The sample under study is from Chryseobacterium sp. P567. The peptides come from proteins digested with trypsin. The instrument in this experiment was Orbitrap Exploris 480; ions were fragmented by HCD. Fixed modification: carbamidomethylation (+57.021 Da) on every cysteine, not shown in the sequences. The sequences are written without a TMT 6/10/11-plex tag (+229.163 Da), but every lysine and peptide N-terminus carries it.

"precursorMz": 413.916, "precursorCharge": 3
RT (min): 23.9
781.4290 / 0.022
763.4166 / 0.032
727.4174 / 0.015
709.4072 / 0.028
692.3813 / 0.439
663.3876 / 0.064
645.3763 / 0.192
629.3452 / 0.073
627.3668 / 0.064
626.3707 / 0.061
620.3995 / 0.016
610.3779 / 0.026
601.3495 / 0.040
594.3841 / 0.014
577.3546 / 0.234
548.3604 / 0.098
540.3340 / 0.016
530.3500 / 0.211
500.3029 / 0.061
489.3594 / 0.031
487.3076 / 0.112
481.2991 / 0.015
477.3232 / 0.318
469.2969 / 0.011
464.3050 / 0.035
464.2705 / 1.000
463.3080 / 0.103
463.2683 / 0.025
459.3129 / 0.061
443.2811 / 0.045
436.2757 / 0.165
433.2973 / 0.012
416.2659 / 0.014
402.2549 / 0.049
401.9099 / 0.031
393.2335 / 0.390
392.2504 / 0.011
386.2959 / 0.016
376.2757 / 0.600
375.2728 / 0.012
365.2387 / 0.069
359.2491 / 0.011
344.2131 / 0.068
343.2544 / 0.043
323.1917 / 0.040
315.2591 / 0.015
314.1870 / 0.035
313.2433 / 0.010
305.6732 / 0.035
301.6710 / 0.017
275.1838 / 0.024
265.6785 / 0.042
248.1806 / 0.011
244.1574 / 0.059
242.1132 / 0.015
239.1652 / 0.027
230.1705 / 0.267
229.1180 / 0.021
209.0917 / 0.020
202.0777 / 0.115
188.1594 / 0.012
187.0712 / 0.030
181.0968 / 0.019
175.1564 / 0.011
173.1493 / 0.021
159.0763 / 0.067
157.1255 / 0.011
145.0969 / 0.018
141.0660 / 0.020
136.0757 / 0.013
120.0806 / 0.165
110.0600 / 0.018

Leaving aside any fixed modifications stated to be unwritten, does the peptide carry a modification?
No reportable modification.

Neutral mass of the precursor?
From (m/z − 1.00728) × 3 we get 1238.726 Da.

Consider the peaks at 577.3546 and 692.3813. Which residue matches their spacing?
The residue mass of aspartate (D) is 115.0269, which matches the gap of 115.0267.

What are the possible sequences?
YAIDATK
Posterior probability: 95%

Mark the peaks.
376.2757 = y1 | 477.3232 = y2 | 239.1652 = y2^2 | 548.3604 = y3 | 663.3876 = y4 | 393.2335 = b1 | 464.2705 = b2 | 577.3546 = b3 | 692.3813 = b4 | 763.4166 = b5 | 359.2491 = y1-NH3 | 459.3129 = y2-H2O | 530.3500 = y3-H2O | 265.6785 = y3-H2O^2 | 645.3763 = y4-H2O | 323.1917 = y4-H2O^2 | 365.2387 = a1 | 436.2757 = a2 | 159.0763 = internal DA-CO | 187.0712 = internal DA | 229.1180 = internal ID | 136.0757 = imm(Y) | 230.1705 = tag ion

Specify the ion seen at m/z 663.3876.
The ion y4 accounts for m/z 663.3876: the last 4 residues (DATK), charge 1+.